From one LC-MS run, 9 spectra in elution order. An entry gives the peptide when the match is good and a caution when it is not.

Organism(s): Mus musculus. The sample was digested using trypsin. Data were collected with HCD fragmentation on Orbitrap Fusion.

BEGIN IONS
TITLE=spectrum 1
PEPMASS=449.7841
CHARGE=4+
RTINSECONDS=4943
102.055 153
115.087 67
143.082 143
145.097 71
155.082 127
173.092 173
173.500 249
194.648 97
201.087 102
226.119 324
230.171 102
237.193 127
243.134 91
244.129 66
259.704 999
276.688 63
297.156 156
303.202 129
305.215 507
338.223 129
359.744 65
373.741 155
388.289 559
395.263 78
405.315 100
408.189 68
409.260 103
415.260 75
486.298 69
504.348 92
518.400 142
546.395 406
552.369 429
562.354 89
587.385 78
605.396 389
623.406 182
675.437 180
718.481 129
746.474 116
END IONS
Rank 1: K[TMTpro]LEAAATALATK[TMTpro]
P(correct): 0.80
Precursor neutral mass: 1795.107 Da
Fragment ions:
305.215 tag ion
552.369 y(2)
546.395 b(2)
605.396 y(3)-H2O
226.119 int. AAT-H2O
623.406 y(3)
675.437 b(3)
373.741 b(4)++
102.055 immonium E
518.400 a(2)
718.481 y(4)-H2O
338.223 b(3)++
303.202 y(3)-H2O++
746.474 b(4)
409.260 b(5)++
405.315 a(1)
395.263 y(5)-H2O++
486.298 b(7)-H2O++
244.129 int. AAT
359.744 y(4)-H2O++
276.688 y(2)++

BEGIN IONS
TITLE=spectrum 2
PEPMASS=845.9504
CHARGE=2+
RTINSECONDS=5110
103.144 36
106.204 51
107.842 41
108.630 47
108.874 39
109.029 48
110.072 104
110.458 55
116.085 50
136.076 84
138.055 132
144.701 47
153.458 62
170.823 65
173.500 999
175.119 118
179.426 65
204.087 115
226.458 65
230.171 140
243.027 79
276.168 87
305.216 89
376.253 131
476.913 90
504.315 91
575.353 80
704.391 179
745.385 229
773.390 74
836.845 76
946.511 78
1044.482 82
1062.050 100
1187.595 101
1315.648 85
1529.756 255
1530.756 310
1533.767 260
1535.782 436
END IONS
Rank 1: [TMTpro]-AQAELEAQELQ[Deamidated]R
P(correct): 0.55
Could also be: [TMTpro]-AQAELEAQ[Deamidated]ELQR, probability 0.45
Source protein: Plectin (Plec, Q9QXS1)
Protein positions: 1529-1540
Organism: Mus musculus
Precursor neutral mass: 1689.886 Da
Fragment ions for the leading candidate:
745.385 y(6)
704.391 b(4)
376.253 b(1)
175.119 y(1)
1187.595 y(10)
504.315 b(2)
305.216 tag ion
1315.648 y(11)
575.353 b(3)
946.511 b(6)

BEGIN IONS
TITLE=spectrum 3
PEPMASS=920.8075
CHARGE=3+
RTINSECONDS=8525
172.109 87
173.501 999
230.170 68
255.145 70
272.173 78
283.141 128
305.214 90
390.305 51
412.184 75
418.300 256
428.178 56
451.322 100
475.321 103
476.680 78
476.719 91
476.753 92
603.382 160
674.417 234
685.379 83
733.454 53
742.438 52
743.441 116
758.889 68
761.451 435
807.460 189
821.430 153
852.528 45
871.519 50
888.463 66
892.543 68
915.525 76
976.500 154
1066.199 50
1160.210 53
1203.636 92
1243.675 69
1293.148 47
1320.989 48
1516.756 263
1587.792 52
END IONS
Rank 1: [TMTpro]-GLQASPGQEAPSENLGSFHYLPR picked at isotope +1
P(correct): 0.95
Formula: C116[13C]7H188N32[15N]2O38
Bond coverage: 12 of 22
Source protein: DNA excision repair protein ERCC-6-like (Ercc6l, Q8BHK9)
Protein positions: 848-870
Organism: Mus musculus
Precursor neutral mass: 2759.401 Da (M+1 peak)
Fragment ions:
761.451 b(5)
1516.756 y(13)
674.417 b(4)
603.382 b(3)
976.500 y(8)
283.141 int. PGQ
743.441 b(5)-H2O
475.321 b(2)
1203.636 y(10)
305.214 tag ion
685.379 y(5)
272.173 y(2)
915.525 b(7)
412.184 int. PGQE
255.145 y(2)-NH3
1243.675 b(10)
758.889 y(13)++
428.178 int. PSEN
733.454 a(5)
1587.792 y(14)
1293.148 b(22)++

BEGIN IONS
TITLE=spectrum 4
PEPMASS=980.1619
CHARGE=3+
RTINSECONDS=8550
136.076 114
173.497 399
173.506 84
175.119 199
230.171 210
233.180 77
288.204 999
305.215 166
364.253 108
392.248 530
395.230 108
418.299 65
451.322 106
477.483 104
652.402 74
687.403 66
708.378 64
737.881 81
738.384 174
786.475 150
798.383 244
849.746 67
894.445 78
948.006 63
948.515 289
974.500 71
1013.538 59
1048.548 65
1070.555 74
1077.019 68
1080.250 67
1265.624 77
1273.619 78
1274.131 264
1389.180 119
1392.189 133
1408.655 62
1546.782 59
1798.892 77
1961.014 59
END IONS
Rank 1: [TMTpro]-SPPTVYN[Deamidated]SPTDK[TMTpro]EDYMTDLR
P(correct): 0.55
Could also be: [TMTpro]-SPPTVYNSPTDK[TMTpro]EDYMTDLR picked at isotope +1, probability 0.35
Source protein: Transmembrane protein 209 (Tmem209, Q8BRG8)
Protein positions: 221-240
Organism: Mus musculus
Precursor neutral mass: 2937.464 Da
Fragment ions for the leading candidate:
288.204 y(2)
392.248 b(1)
1274.131 y(19)++
798.383 y(6)
175.119 y(1)
305.215 tag ion
786.475 b(5)
136.076 immonium Y
395.230 int. PPTV
364.253 a(1)
737.881 y(9)++
894.445 y(12)++
1077.019 y(15)++
849.746 y(19)+++
687.403 b(4)
1013.538 b(13)++

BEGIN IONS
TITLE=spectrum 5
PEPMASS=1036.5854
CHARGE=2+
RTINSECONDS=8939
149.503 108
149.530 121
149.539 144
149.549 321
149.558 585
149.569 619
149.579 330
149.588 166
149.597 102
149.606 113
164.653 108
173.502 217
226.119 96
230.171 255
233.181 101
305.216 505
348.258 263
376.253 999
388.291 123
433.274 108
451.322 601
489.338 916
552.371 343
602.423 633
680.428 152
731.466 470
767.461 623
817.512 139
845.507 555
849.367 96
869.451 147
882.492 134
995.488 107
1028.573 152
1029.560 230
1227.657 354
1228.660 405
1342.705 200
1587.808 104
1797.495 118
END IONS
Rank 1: [TMTpro]-ALIENPTFDSQTK[TMTpro]
P(correct): 0.99
Formula: C80[13C]14H152N18[15N]4O29
Bond coverage: 11 of 12
Source protein: DNA topoisomerase 2-alpha (Top2a, Q01320)
Protein positions: 365-377
Organism: Mus musculus
Precursor neutral mass: 2071.156 Da
Fragment ions:
376.253 b(1)
489.338 b(2)
602.423 b(3)
767.461 y(4)
451.322 y(1)
845.507 b(5)
305.216 tag ion
731.466 b(4)
1228.660 y(8) isotope
1227.657 y(8)
552.371 y(2)
348.258 a(1)
1029.560 y(6)
680.428 y(3)
817.512 a(5)
882.492 y(5)

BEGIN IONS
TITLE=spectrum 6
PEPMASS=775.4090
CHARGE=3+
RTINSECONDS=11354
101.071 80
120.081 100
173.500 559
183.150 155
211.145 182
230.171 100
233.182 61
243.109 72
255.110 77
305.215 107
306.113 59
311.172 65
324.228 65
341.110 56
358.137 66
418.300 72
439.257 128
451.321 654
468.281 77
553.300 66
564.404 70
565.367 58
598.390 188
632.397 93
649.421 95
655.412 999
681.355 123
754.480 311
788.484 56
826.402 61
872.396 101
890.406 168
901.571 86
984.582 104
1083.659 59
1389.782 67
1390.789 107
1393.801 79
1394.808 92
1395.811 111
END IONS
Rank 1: AGGSASAM[Oxidation]LQPLLDNQVGFK[TMTpro]
P(correct): 0.90
Formula: C95[13C]7H167N25[15N]2O32S
Bond coverage: 5 of 19
Source protein: Proteasome subunit beta type-1 (Psmb1, O09061)
Protein positions: 164-183
Organism: Mus musculus
Precursor neutral mass: 2323.205 Da
Fragment ions:
655.412 y(3)
451.321 y(1)
754.480 y(4)
598.390 y(2)
211.145 int. PL
890.406 b(10)
183.150 int. PL-CO
439.257 int. PLLD
681.355 int. PLLDNQ
305.215 tag ion
872.396 b(10)-H2O
120.081 immonium F
101.071 a(2)
255.110 b(4)-H2O
243.109 int. NQ
553.300 int. PLLDN
358.137 int. DNQ
324.228 int. PLL
826.402 b(10)-CH4SO
306.113 int. SAM[Oxidation]

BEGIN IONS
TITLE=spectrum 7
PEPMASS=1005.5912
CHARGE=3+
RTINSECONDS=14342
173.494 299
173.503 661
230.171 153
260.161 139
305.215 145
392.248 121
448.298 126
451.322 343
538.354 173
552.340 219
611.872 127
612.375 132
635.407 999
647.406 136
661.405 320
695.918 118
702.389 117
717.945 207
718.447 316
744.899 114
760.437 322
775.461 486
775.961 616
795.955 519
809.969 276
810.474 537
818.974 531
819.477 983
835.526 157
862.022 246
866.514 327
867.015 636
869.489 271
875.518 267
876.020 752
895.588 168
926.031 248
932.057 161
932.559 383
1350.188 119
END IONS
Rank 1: [TMTpro]-GK[TMTpro]PPDVSTEAFLTNLSIPSK[TMTpro] picked at isotope +1
P(correct): 0.98
Formula: C118[13C]21H228N26[15N]6O40
Bond coverage: 10 of 19
Source protein: PHD finger protein 3 (Phf3, B2RQG2)
Protein positions: 1540-1559
Organism: Mus musculus
Precursor neutral mass: 3013.752 Da (M+1 peak)
Fragment ions:
635.407 y(3)
795.955 b(10)++
451.322 y(1)
760.437 b(9)++
869.489 b(11)++
926.031 b(12)++
552.340 b(5)++
538.354 y(2)
835.526 y(5)
305.215 tag ion
695.918 b(8)++

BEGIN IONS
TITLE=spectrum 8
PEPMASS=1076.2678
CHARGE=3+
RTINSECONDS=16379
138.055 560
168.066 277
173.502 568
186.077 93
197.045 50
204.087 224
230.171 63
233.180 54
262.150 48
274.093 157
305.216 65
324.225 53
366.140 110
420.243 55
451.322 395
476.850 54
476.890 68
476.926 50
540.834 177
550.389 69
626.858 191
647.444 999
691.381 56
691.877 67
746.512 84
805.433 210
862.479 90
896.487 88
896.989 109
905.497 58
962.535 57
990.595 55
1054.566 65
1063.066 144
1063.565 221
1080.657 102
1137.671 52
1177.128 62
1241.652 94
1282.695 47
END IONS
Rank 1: [TMTpro]-DK[TMTpro]LDGN[Deamidated]ELDLSLSDLNEVPVK[TMTpro]
P(correct): 0.98
Formula: C123[13C]21H239N27[15N]6O48
Bond coverage: 12 of 20
Source protein: Leucine-rich repeat-containing protein 59 (Lrrc59, Q922Q8)
Protein positions: 13-33
Organism: Mus musculus
Precursor neutral mass: 3225.782 Da
Fragment ions:
647.444 y(3)
451.322 y(1)
1063.565 b(14)++ isotope
805.433 b(9)++
626.858 b(6)++
540.834 b(4)++
1063.066 b(14)++
896.989 b(11)-NH3++
1080.657 b(4)
896.487 b(11)-H2O++
746.512 y(4)
550.389 y(2)
691.877 b(7)++ isotope
305.216 tag ion
905.497 b(11)++
691.381 b(7)++
420.243 b(1)
324.225 y(3)++
1137.671 b(5)

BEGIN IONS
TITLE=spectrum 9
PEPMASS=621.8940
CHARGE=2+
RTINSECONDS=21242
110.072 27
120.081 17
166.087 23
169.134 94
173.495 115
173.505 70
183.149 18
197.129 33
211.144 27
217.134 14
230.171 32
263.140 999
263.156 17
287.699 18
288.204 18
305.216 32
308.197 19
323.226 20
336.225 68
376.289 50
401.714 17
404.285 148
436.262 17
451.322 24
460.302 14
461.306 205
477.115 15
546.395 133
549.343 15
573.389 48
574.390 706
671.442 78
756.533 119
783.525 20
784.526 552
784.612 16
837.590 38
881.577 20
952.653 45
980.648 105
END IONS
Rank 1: [TMTpro]-VGLPLPVPF
P(correct): 0.99
Formula: C56[13C]7H100N10[15N]2O13
Bond coverage: 8 of 8
Source protein: Epidermal growth factor receptor kinase substrate 8-like protein 2 (Eps8l2, Q99K30)
Protein positions: 224-232
Organism: Mus musculus
Precursor neutral mass: 1241.773 Da
Fragment ions:
263.140 y(2)
574.390 b(3)
784.526 b(5)
461.306 b(2)
404.285 b(1)
546.395 a(3)
756.533 a(5)
980.648 b(7)
169.134 int. PV-CO
671.442 b(4)
376.289 a(1)
952.653 a(7)
197.129 int. PV
305.216 tag ion
211.144 int. LP
166.087 y(1)
881.577 b(6)
308.197 int. PLP
183.149 int. LP-CO
120.081 immonium F